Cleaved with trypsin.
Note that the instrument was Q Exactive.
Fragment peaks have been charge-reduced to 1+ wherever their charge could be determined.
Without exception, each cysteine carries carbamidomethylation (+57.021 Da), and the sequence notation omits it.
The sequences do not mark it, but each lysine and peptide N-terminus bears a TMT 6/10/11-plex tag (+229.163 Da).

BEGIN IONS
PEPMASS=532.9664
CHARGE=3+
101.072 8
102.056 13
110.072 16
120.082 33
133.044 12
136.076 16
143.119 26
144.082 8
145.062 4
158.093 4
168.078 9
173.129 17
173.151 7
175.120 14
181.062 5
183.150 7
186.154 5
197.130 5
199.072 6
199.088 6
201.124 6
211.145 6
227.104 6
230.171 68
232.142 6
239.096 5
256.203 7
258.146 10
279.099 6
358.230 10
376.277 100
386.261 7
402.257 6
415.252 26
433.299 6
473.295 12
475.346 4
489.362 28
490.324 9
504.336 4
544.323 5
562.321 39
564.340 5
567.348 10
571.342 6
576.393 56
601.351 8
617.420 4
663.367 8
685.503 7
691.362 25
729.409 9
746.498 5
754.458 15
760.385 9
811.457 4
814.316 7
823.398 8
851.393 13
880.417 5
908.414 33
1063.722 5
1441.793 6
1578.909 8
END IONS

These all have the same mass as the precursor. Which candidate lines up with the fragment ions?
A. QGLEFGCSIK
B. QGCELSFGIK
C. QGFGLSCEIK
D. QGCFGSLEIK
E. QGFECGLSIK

E fits best. A count of matched b and y ions gives 5 for A, 4 for B, 5 for C, 4 for D and 10 for E.

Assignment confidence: very high, 99%
Fragment ions: 101.072 = immonium Q, 102.056 = immonium E, 120.082 = immonium F, 133.044 = immonium C(cam), 173.129 = internal LS-CO, 201.124 = internal LS, 230.171 = intact tag, 258.146 = internal GLS, 358.230 = b1, 376.277 = y1, 415.252 = b2, 489.362 = y2, 562.321 = b3, 576.393 = y3, 663.367 = a4, 691.362 = b4, 746.498 = y5, 823.398 = a5, 851.393 = b5, 880.417 = a6, 908.414 = b6